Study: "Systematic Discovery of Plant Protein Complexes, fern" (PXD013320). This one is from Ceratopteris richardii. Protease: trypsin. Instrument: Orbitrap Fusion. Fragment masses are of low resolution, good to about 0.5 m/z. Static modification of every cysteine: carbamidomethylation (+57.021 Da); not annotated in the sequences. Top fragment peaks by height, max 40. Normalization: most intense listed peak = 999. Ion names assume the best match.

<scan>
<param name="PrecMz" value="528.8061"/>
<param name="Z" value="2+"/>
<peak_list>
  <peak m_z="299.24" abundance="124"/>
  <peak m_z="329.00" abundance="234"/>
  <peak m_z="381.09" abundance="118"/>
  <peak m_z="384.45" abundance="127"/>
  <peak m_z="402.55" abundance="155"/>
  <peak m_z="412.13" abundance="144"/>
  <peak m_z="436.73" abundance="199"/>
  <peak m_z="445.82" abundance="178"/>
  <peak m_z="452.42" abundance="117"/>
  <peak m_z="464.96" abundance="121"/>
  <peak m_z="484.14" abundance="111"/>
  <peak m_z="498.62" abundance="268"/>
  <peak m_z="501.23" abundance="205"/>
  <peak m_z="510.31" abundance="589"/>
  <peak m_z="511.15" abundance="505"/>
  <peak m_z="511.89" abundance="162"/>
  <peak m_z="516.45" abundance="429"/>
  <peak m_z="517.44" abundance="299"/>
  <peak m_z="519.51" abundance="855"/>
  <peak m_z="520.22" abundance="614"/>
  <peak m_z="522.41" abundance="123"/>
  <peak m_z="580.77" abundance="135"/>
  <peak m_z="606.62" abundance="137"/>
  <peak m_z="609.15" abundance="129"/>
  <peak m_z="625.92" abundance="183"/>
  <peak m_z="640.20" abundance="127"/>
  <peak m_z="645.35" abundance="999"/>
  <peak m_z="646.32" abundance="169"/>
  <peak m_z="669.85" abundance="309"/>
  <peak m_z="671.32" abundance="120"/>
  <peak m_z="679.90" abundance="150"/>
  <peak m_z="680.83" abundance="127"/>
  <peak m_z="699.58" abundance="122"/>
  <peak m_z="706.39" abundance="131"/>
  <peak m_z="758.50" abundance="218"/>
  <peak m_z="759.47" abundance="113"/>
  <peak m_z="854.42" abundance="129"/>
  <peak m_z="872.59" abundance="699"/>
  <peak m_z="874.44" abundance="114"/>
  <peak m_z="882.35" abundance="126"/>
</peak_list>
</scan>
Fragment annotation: 516.45 (y4) | 645.35 (y5) | 758.50 (y6) | 872.59 (y7) | 436.73 (y7²⁺) | 299.24 (b3) | 412.13 (b4) | 882.35 (b8) | 519.51 (prec-H2O²⁺) | 646.32 (y5 M+1) | 759.47 (y6 M+1)
Rank 1: LANLEEVLR
Conf.: high
Calculated mass: 1055.5975 Da
Mass error: +0.1 ppm
Intensity explained: 41%
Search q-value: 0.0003
From protein: Clp R domain-containing protein (KP509_30G013400, A0A8T2QZU7)
Protein positions: 656-664
Taxon: Ceratopteris richardii
Residues the ladder does not order: L1-A2, E6-L8